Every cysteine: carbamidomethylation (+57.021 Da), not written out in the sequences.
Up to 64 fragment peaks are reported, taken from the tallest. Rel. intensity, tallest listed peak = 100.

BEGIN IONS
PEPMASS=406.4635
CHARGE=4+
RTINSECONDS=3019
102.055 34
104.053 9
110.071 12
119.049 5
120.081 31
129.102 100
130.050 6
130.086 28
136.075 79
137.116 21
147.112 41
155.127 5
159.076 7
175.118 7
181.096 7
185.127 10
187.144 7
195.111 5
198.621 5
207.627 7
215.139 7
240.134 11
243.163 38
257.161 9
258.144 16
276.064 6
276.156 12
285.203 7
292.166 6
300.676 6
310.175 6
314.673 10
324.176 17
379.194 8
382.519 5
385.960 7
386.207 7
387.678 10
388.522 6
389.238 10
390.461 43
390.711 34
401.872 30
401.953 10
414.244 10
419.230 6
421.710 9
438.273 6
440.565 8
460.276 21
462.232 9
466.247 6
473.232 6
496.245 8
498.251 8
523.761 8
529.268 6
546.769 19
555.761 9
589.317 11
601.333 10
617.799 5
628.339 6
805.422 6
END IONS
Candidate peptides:
1. RKEVDM[Oxidation]MKEALEK | toss-up
2. RKEVDMM[Oxidation]KEALEK | toss-up
The peaks do not settle the modification site.
Protein: N(G),N(G)-dimethylarginine dimethylaminohydrolase 1 (DDAH1, O94760)
Measured neutral mass: 1621.825 Da
Labelled peaks for the leading candidate:
Imm-E 102.055
Imm-M 104.053
y1-H2O 129.102
y1-NH3 130.086
y1 147.112
b3-H2O^2 198.621
b3^2 207.627
b4^2 257.161
y2-H2O 258.144
y2 276.156
b2 285.203
b5^2 314.673
b9^3 388.522
y3 389.238
prec-CH4SO^4 390.461
prec-CH4SO^4 M+1 390.711
prec-H2O^4 401.953
b3 414.244
y4 460.276
y8-CH4SO^2 466.247
y8^2 498.251
y9-CH4SO^2 523.761
y9^2 555.761
y5 589.317
b10^2 617.799
b5 628.339

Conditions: Organism(s): Homo sapiens. Sample conditions: material: prostate tissue (FFPE radical prostatectomy); extract: whole cell protein extract, SAX fractionated; method: Super-SILAC spike-in reference, Q Exactive. The protease used was trypsin. How were the ions fragmented? By HCD.